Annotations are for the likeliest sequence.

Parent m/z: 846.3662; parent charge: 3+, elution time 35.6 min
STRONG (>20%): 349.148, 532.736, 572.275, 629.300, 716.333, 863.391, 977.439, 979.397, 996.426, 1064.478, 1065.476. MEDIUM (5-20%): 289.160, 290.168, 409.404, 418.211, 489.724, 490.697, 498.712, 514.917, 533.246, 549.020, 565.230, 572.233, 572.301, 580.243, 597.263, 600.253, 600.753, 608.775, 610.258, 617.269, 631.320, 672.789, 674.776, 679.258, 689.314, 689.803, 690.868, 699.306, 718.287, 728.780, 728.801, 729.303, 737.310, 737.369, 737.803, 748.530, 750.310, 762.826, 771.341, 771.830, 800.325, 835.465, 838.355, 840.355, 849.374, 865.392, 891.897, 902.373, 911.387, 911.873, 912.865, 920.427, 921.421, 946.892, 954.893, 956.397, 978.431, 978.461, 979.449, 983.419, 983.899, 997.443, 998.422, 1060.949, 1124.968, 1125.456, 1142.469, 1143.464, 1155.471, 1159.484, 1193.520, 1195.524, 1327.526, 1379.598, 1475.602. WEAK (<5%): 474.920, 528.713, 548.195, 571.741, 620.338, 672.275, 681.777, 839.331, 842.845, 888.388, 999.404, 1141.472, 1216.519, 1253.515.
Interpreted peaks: y2 = 289.160, y3 = 418.211, b9^2+ = 498.712, y11^2+ = 532.736, b10-NH3^2+ = 571.741, y5 = 572.275, b10^2+ = 580.243, y12^2+ = 597.263, b11-NH3^2+ = 600.253, b11-NH3^2+ M+1 = 600.753, y6 = 629.300, b12^2+ = 672.789, y14^2+ = 689.803, y7-NH3 = 699.306, y7 = 716.333, b13-NH3^2+ = 728.801, b13-NH3^2+ M+1 = 729.303, b13^2+ = 737.310, y15-NH3^2+ = 762.826, y15^2+ = 771.341, b14-H2O^2+ = 771.830, b15-H2O^2+ = 800.325, prec-H2O^3+ = 840.355, y17^2+ = 849.374, y8 = 863.391, b17-H2O^2+ = 902.373, b17^2+ = 911.387, y9 = 920.427, b18^2+ = 954.893, y10 = 977.439, b9-NH3 = 979.397, b19^2+ = 983.419, b9 = 996.426, y11 = 1064.478, b22^2+ = 1124.968, b10-H2O = 1141.472, b10-NH3 = 1142.469, b10 = 1159.484, y12 = 1193.520, b11 = 1216.519, b12-NH3 = 1327.526
Proposed sequence: QDH[Carbamidomethyl]PSSMGVYGQESGGFSGPGENR 40%; QDHPSSM[Carbamidomethyl]GVYGQESGGFSGPGENR 15%; [Carbamidomethyl]-QDHPSSMGVYGQESGGFSGPGENR 10%; QD[Carbamidomethyl]HPSSMGVYGQESGGFSGPGENR 5%; other 30%
Same sequence; the site is what is uncertain.

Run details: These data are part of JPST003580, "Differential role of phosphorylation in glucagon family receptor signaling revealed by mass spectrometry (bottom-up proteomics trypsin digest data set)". The sample was obtained from Homo sapiens. Recorded for this sample: strain: FreeStyle 293-F; material: cells; treatment: biotinylated GCGR agonist; dose: 1 µM; time: 10 min. Cleaved with trypsin.